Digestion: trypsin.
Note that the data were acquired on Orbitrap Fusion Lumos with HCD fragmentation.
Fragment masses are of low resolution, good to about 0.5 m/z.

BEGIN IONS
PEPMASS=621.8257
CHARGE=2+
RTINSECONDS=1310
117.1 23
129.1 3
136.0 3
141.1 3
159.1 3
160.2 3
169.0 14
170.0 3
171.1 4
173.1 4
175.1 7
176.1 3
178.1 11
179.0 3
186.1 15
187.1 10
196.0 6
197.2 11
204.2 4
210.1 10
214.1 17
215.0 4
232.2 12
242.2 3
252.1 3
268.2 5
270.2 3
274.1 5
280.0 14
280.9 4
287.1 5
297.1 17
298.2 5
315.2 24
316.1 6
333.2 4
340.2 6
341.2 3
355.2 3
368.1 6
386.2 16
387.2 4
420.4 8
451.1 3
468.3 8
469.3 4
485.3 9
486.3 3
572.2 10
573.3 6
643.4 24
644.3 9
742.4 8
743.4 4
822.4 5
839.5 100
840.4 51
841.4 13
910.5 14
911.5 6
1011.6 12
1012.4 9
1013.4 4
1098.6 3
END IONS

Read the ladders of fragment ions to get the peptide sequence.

From precursor m/z 621.8257 and charge 2+, the neutral mass comes to 1241.637 Da.

Reading the y ions from the C-terminus, with water plus a proton (19.018) as the start:
y1 175.1: +156.1 = R
y2 274.1: +99.0 = V
y4 485.3: +211.2 = a mass that would fit N + P
y5 572.2: +86.9 = S
y6 643.4: +71.2 = A
y7 742.4: +99.0 = V
y8 839.5: +97.1 = P
y9 910.5: +71.0 = A
y10 1011.6: +101.1 = T
y11 1098.6: +87.0 = S
Spacing between the final y ion and MH+: 144.0 = S with the terminal +57.02

b series, N-terminal residue first, counted from a proton (1.007):
b2 232.2: +231.2 = a mass that would fit A + C(+57.02)
b3 333.2: +101.0 = T

Reading, N- to C-terminus: (cam)-SSTAPVAS<211.2>VR (unresolved stretches are given as masses).

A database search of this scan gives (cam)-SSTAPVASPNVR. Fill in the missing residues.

- PN: calculated 211.096, observed 211.2
The peptide's calculated mass is 1241.636 Da.

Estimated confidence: probable, 85%
Peak labels: 839.5 (y8) | 840.4 (y8 iso1) | 315.2 (b3-H2O) | 643.4 (y6) | 117.1 (a1) | 214.1 (b2-H2O) | 386.2 (b4-H2O) | 910.5 (y9) | 232.2 (b2) | 1011.6 (y10) | 572.2 (y5) | 644.3 (y6 iso1) | 485.3 (y4) | 1012.4 (y10 iso1) | 742.4 (y7) | 468.3 (y4-NH3) | 420.4 (y8^2) | 175.1 (y1) | 911.5 (y9 iso1) | 274.1 (y2) | 822.4 (y8-NH3) | 204.2 (a2) | 387.2 (b4-H2O iso1) | 333.2 (b3) | 743.4 (y7 iso1) | 1098.6 (y11) | 486.3 (y4 iso1)